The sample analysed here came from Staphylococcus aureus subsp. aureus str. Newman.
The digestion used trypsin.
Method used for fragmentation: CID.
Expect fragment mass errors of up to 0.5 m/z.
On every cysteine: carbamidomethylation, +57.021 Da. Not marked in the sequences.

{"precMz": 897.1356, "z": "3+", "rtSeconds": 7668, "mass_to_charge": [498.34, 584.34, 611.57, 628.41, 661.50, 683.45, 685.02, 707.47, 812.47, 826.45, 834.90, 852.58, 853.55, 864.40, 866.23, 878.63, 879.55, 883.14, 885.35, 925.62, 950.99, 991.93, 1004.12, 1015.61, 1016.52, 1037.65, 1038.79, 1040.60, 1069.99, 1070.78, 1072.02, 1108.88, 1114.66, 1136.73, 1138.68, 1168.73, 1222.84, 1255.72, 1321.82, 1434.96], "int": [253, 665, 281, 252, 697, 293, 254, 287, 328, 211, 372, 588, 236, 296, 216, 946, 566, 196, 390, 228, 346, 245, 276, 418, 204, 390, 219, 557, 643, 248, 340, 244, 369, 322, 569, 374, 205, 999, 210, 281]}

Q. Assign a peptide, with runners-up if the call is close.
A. VSGGLHGVGSSVVNALSQDLEVYVHR(+10.01)
Confidence: 99%

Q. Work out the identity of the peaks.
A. 584.34 (y4); 628.41 (y10(2+)); 661.50 (b15(2+)); 683.45 (y5); 685.02 (y11(2+)); 707.47 (b8); 812.47 (y6); 864.40 (y25(3+)); 883.14 (b19(2+)); 925.62 (y7); 991.93 (y18(2+)); 1004.12 (b21(2+)); 1037.65 (b12); 1038.79 (b12 M+1); 1040.60 (y8); 1069.99 (y20(2+)); 1136.73 (b13); 1138.68 (y21(2+)); 1168.73 (y9); 1255.72 (y10); 1321.82 (b15); 1434.96 (b16)

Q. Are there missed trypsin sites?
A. The peptide contains none.

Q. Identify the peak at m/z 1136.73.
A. The m/z 1136.73 peak is b13, meaning the first 13 residues (VSGGLHGVGSSVV), charge 1+.

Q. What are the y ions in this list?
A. y4, y5, y6, y7, y8, y9, y10, y11, y18, y20, y21 and y25.